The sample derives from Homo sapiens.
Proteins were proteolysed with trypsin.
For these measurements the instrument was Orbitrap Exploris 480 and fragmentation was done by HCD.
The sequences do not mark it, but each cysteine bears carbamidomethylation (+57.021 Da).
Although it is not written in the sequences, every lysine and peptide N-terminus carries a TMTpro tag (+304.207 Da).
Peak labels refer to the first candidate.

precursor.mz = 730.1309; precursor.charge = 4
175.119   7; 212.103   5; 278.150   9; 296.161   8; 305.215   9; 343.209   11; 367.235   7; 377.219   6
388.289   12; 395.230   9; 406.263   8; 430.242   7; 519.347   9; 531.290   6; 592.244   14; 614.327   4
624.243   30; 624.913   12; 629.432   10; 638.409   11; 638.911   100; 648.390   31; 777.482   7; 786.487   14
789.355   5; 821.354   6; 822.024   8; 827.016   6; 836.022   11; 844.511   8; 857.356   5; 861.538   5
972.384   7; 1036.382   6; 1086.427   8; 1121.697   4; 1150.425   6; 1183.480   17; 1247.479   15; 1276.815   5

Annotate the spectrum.
b6 2+ 638.91; b3 648.39; y10 2+ 624.24; y10-CH4SO 1183.48; y10 1247.48; y10-CH4SO 2+ 592.24; b9 2+ 786.49; y3 343.21; b10 2+ 836.02; internal PVK 629.43; whole tag 305.22; internal PPTV 395.23; internal PPT-H2O 278.15; b2 519.35; b5 844.51; y9-CH4SO 1086.43; internal PPT 296.16; b1 406.26; y1 175.12; b9-H2O 2+ 777.48; y8-CH4SO 972.38; y4 430.24; b10-H2O 2+ 827.02; y5 531.29; y9 1150.43; y8 1036.38; y14 2+ 821.35; b6 1276.82; y14-CH4SO 2+ 789.36; y7-CH4SO 857.36; internal PN 212.10; y6-CH4SO 614.33

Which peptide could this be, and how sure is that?
1. TLEPVKPPTVPNDY(+79.97)M(+15.99)TSPAR	confident

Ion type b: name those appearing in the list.
b1, b2, b3, b5, b6, b9 and b10.

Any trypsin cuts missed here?
No missed sites.

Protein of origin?
Abl interactor 1 (ABI1, Q8IZP0), residues 200 to 219.

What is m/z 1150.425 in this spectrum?
The signal at m/z 1150.425 is annotated y9: the last 9 residues (NDYMTSPAR), charge 1+.